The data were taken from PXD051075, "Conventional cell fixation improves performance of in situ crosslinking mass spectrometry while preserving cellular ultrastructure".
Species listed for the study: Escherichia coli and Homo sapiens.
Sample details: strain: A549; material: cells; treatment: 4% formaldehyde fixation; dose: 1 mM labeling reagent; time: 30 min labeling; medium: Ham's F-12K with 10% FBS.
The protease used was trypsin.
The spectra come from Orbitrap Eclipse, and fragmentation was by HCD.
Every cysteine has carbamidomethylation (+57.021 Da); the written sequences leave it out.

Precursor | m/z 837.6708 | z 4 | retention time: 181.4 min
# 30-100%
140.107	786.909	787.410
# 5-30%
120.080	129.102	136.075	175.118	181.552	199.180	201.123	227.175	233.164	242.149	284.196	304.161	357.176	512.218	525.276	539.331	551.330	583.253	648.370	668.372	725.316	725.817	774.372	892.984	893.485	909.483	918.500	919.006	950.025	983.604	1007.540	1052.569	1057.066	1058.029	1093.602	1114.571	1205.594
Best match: no reliable match